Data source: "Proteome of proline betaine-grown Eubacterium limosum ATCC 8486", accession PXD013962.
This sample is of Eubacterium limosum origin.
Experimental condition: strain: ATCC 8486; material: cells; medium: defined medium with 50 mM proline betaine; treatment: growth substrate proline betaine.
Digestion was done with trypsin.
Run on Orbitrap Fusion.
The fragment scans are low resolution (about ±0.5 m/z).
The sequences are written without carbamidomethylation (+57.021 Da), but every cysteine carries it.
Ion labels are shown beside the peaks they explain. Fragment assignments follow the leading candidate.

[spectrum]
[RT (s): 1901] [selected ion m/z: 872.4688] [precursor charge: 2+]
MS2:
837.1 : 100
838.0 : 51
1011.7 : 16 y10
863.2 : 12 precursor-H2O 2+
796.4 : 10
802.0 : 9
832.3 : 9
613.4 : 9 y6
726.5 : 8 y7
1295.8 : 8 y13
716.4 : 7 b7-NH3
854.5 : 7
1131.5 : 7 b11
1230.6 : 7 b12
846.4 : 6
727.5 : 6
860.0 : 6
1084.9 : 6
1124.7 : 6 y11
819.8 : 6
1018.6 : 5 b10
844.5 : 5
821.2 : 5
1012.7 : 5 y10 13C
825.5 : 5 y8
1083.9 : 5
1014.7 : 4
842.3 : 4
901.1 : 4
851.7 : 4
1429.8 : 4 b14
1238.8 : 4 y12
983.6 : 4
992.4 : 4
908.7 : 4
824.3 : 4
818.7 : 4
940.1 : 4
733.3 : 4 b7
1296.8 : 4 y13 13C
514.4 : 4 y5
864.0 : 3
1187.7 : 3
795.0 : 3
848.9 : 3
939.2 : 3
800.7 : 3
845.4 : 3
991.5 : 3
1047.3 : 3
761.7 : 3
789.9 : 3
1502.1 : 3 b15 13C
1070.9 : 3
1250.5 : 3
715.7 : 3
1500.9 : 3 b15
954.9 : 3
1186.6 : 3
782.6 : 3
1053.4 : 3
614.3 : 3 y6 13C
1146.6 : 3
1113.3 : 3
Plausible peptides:
  GYEVGNIDAVIVAQAPK [0.99]
Modified residues: none
Elemental formula: C78H126N20O25
Error: +1.6 ppm
Share of listed intensity explained: 27%
Bonds covered: 10 of 16
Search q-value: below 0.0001
Protein: 2-C-methyl-D-erythritol 2,4-cyclodiphosphate synthase (ispF, A0AAC9QT73)
Residues: 91-107
Protein's organism: Eubacterium limosum